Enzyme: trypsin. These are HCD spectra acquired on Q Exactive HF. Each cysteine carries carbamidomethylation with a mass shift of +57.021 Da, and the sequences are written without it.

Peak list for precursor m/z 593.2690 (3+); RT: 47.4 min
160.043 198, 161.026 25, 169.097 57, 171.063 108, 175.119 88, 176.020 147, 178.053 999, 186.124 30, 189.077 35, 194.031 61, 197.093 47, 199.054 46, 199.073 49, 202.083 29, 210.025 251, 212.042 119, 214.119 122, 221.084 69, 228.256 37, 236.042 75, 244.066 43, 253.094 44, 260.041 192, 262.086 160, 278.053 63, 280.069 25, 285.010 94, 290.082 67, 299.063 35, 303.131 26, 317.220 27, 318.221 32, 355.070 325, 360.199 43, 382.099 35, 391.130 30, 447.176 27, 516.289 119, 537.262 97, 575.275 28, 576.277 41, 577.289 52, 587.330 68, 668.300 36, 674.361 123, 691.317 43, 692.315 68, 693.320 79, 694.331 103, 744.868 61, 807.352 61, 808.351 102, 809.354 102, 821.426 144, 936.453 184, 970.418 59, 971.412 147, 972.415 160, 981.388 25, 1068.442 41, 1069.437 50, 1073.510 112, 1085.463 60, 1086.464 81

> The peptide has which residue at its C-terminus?
Arginine, written R.

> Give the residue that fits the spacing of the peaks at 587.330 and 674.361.
Between the peaks lies a gap of 87.031, matching serine (S), for which the residue mass is 87.032.

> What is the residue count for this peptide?
Length: 16 residues.

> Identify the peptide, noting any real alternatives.
- CETSNIHDFSAGVANR (0.99)

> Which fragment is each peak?
175.119,y1
262.086,a2
290.082,b2
303.131,int(TSN)
360.199,y3
391.130,b3
516.289,y5
537.262,y10++
587.330,y6
674.361,y7
694.331,y13++
744.868,y14++
821.426,y8
936.453,y9
1073.510,y10

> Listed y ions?
y1, y3, y5, y6, y7, y8, y9, y10, y13 and y14.